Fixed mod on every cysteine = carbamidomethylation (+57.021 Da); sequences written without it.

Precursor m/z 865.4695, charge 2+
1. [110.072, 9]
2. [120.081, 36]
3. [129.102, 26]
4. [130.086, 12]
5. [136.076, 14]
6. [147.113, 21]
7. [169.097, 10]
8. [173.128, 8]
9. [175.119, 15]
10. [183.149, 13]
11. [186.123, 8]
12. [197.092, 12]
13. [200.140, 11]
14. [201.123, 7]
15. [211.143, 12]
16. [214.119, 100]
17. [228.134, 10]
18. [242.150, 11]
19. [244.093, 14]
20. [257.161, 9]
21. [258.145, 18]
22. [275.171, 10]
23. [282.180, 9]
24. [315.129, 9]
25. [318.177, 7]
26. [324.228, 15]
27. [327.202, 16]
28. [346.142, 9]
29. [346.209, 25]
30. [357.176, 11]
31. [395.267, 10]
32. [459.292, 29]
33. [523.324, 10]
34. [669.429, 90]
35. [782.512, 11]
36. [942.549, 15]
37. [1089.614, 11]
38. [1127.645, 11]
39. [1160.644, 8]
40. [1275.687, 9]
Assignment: VNIQDAFCIPILAQK
P(correct): 99%
Modifications: only the fixed ones; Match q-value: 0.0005; From protein: Uncharacterized protein LOC118263972 (LOC118263972, A0A9R0EGC4); Protein positions: 82-96; Measured neutral mass: 1728.924 Da; Residues the ladder does not order: V1-N2, P10-I11
Peak annotations: 120.081 is immonium F; 129.102 is y1-H2O; 130.086 is y1-NH3; 147.113 is y1; 183.149 is internal-IP-CO; 186.123 is a2; 197.092 is b2-NH3; 200.140 is internal-NI-CO; 211.143 is internal-IP; 214.119 is b2; 228.134 is internal-NI; 242.150 is internal-IQ; 244.093 is internal-QD; 257.161 is y2-H2O; 258.145 is y2-NH3; 275.171 is y2; 315.129 is internal-QDA; 324.228 is internal-IPI; 327.202 is b3; 346.209 is y3; 357.176 is internal-IQD; 395.267 is internal-PILA; 459.292 is y4; 523.324 is internal-PILAQ; 669.429 is y6; 782.512 is y7; 942.549 is y8; 1089.614 is y9; 1160.644 is y10; 1275.687 is y11

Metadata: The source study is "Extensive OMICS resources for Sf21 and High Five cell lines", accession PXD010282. The study's record names Spodoptera frugiperda and Trichoplusia ni. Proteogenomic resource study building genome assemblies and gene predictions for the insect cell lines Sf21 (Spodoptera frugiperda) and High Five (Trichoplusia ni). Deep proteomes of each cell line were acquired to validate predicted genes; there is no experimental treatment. Sample details: strain: Sf21; material: cells; extract: tryptic peptides, high pH reversed-phase prefractionated; method: MaxQuant Andromeda peak list, HCD FTMS. Protease: trypsin. Processing: isotope clusters collapsed and converted to charge 1; other peaks left as measured.